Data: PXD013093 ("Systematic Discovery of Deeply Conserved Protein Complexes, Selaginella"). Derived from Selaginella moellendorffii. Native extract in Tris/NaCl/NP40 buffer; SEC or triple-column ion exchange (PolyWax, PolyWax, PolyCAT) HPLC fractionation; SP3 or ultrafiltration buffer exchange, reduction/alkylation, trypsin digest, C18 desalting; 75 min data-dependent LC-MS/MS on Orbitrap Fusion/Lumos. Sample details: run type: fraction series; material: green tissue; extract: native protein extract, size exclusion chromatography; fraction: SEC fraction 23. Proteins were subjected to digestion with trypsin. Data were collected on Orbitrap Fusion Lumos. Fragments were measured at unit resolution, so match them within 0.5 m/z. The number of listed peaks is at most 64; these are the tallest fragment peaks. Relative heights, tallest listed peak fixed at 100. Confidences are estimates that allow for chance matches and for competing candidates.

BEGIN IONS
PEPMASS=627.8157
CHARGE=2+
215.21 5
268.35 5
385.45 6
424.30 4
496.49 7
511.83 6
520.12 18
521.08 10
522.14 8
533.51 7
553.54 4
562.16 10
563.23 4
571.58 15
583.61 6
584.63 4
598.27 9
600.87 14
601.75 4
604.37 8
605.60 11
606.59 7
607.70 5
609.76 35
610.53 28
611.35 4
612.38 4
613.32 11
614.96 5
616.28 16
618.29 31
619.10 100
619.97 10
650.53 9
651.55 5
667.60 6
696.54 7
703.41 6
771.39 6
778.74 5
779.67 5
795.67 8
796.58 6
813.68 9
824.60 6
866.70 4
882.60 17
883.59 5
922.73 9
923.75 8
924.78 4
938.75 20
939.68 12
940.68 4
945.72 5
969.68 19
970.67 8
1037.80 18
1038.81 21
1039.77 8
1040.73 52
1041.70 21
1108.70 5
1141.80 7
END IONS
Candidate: ITASSQDEIYK - almost certain
Mods: none
Chemical formula: C54H87N13O21
Monoisotopic mass: 1253.6139 Da
Precursor error: +2.3 ppm
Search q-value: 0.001
Precursor neutral mass: 1253.617 Da
Stretches of unproven order: E8-I9
Interpreted peaks:
  667.60 y_5
  795.67 y_6
  882.60 y_7
  969.68 y_8
  1040.73 y_9
  1141.80 y_10
  215.21 b_2
  703.41 b_7
  945.72 b_9
  1108.70 b_10
  650.53 y_5-NH3
  268.35 b_3-H2O
  571.58 y_10(2+) or b_6-NH3
  619.10 precursor-H2O(2+)
  651.55 y_5-NH3 M+1
  883.59 y_7 M+1
  970.67 y_8 M+1
  1041.70 y_9 M+1